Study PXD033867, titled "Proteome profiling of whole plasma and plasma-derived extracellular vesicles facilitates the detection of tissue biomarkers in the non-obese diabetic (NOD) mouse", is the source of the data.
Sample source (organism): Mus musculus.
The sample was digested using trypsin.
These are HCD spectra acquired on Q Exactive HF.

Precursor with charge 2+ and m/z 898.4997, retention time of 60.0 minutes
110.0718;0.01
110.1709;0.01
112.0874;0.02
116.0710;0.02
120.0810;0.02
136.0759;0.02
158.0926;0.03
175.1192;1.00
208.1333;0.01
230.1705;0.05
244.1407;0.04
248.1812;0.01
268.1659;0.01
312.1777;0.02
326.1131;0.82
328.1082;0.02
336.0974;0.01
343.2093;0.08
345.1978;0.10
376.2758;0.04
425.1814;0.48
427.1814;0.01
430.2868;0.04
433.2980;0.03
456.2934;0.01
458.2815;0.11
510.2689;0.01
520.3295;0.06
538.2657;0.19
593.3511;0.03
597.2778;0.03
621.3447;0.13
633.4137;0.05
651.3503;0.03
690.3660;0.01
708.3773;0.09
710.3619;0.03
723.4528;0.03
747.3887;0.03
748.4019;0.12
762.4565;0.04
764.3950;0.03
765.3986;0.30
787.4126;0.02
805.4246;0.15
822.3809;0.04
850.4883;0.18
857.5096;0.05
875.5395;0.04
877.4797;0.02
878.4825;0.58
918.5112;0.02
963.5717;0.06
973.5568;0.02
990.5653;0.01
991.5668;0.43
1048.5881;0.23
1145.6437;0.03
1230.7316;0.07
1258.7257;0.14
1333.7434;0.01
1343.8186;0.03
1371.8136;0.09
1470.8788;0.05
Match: (+229.16)-DLYSGLIGPLIVC(+47.98)R
ID confidence: good
Calculated mass: 1794.9753 Da | Explained intensity: 87% | Bonds covered: 13 of 13 | Source protein: Ceruloplasmin (Cp, Q61147) | Residues whose order the peaks leave open: none
Ions assigned: {"175.1192": "y1", "326.1131": "y2", "878.4825": "b6", "425.1814": "y3", "991.5668": "b7", "765.3986": "b5", "1048.5881": "b8", "538.2657": "y4", "850.4883": "a6", "805.4246": "y7", "1258.7257": "b10", "621.3447": "b3", "748.4019": "y6", "458.2815": "b2", "345.1978": "b1", "708.3773": "b4", "1371.8136": "b11", "1230.7316": "a10", "963.5717": "a7", "1470.8788": "b12", "230.1705": "intact tag", "430.2868": "a2", "593.3511": "a3", "1343.8186": "a11", "651.3503": "y5", "747.3887": "b5-H2O", "158.0926": "y1-NH3", "1145.6437": "b9", "918.5112": "y8", "136.0759": "imm(Y)", "973.5568": "b7-H2O", "112.0874": "imm(R-NH3)", "690.3660": "b4-H2O", "268.1659": "int(IGP)"}